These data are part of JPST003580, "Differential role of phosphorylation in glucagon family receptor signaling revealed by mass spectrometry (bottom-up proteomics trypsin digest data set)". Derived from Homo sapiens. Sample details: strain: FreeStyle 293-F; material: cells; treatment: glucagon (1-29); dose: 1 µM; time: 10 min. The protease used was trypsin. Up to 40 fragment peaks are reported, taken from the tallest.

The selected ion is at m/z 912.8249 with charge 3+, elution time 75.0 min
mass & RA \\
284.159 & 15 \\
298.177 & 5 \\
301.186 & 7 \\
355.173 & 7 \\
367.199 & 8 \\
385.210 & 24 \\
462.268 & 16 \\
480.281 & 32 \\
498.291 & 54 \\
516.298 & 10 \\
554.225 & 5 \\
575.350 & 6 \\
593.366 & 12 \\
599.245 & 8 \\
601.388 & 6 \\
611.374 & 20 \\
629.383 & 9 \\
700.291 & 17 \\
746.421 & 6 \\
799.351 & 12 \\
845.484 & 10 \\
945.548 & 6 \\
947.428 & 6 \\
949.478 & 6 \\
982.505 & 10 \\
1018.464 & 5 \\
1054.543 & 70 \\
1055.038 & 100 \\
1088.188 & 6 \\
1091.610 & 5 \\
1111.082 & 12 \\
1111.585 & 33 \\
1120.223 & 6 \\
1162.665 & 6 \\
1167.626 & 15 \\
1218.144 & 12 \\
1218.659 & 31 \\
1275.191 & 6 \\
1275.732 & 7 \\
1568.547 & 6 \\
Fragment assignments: y3 +HAQ at 355.173; y5 +DE at 599.245; y6 +T at 700.291; y7 +V at 799.351; y17++ at 949.478; y19++ +PL at 1054.543; y20++ +I at 1111.082; y21++ +L at 1167.626; y22++ +T at 1218.144; b5 at 516.298; b6 +I at 629.383; b3-H2O at 284.159; b4-H2O at 385.210; b5-H2O at 498.291; b6-H2O at 611.374; a6 at 601.388; y19++ M+1 at 1055.038
Possible peptides: {"STLTLIPLLGVHEVVFAFVTDEHAQ": "probable, 90%"}
Modifications: none; Elemental formula: C127H198N30O37; Calculated mass: 2735.4534 Da; Mass error: -0.2 ppm; Share of listed intensity explained: 62%; Source protein: Glucagon receptor (GCGR, P47871); Protein positions: 350-374; Species: Homo sapiens; Neutral mass: 2735.453 Da; Stretches of unproven order: S1-L3, P7-L8, L9-F18, D21-E22, H23-Q25